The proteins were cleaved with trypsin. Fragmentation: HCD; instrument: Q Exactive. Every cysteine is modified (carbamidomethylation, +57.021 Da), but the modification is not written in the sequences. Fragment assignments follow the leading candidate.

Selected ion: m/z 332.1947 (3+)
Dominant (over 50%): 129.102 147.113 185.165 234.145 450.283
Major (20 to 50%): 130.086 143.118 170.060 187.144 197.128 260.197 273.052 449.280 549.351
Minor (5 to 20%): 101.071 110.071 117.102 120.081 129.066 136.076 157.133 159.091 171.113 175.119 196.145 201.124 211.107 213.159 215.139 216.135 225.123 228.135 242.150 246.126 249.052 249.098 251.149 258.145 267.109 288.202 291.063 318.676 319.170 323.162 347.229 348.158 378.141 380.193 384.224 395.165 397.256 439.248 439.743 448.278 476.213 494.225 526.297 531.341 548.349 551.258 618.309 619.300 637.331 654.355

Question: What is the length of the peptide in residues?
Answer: Its length is 8 residues.

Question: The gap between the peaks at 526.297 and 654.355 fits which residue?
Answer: Here the gap is 128.058, a match for glutamine (Q) with its residue mass of 128.059.

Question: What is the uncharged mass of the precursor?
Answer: 993.562 Da [(m/z − 1.00728) × 3].

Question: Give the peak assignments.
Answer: 147.113 -> y1, 129.102 -> y1-H2O, 130.086 -> y1-NH3, 260.197 -> y2, 637.331 -> y5-NH3, 439.743 -> y7-NH3²⁺, 319.170 -> y5-NH3²⁺, 110.071 -> Imm-H, 526.297 -> y4, 101.071 -> Imm-Q, 654.355 -> y5, 397.256 -> y3, 439.248 -> y7-H2O²⁺, 211.107 -> b2-NH3, 228.135 -> b2, 380.193 -> internal EHL, 318.676 -> y5-H2O²⁺, 384.224 -> y6²⁺, 395.165 -> internal QEH

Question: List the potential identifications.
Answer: VQLQEHLK, probable

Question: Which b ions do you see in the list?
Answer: b2.

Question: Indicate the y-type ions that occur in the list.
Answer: y1, y2, y3, y4, y5 and y6.

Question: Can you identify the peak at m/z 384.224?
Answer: Peak m/z 384.224 -> y6²⁺: the last 6 residues (LQEHLK), charge 2+.